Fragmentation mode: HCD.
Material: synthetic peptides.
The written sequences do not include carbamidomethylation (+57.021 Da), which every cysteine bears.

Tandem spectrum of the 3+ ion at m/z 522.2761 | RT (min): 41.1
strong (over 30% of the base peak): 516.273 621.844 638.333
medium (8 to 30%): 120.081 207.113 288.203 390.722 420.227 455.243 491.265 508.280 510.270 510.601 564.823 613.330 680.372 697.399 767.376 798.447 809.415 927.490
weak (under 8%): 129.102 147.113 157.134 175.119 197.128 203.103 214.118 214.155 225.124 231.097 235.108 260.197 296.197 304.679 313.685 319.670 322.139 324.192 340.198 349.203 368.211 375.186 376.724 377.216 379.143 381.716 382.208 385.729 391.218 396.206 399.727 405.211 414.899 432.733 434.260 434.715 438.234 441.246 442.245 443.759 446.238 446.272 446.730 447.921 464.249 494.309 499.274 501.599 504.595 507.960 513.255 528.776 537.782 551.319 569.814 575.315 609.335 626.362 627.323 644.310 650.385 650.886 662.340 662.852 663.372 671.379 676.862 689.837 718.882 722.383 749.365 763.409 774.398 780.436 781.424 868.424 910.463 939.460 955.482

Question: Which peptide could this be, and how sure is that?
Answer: QLRLDATEFACLK [99%]

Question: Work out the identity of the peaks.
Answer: {"y1": 147.11, "y2": 260.20, "y3": 420.23, "y4": 491.27, "y5": 638.33, "y5²⁺": 319.67, "y6": 767.38, "y7": 868.42, "y7²⁺": 434.72, "y8": 939.46, "y11²⁺": 662.34, "y12²⁺": 718.88, "b5": 626.36, "b5²⁺": 313.69, "b6": 697.40, "b6²⁺": 349.20, "b7": 798.45, "b7²⁺": 399.73, "b8": 927.49, "b8²⁺": 464.25, "b9²⁺": 537.78, "y1-H2O": 129.10, "y6-H2O": 749.37, "y6-H2O²⁺": 375.19, "b2-NH3": 225.12, "b4-NH3": 494.31, "b5-NH3": 609.34, "b5-H2O²⁺": 304.68, "b6-NH3": 680.37, "b6-H2O²⁺": 340.20, "b7-H2O": 780.44, "b7-NH3": 781.42, "b7-H2O²⁺": 390.72, "b7-NH3²⁺": 391.22, "b8-NH3": 910.46, "b8-H2O²⁺": 455.24, "b9-H2O²⁺": 528.78, "b11-H2O²⁺": 644.31, "a2": 214.16, "parent-H2O³⁺": 516.27, "int TE-CO": 203.10, "int TE": 231.10, "int FAC": 379.14, "imm. F": 120.08}

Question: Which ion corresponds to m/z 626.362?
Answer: The m/z 626.362 peak is b5, meaning the first 5 residues (QLRLD), charge 1+.

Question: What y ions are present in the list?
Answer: y1, y2, y3, y4, y5, y6, y7, y8, y11 and y12.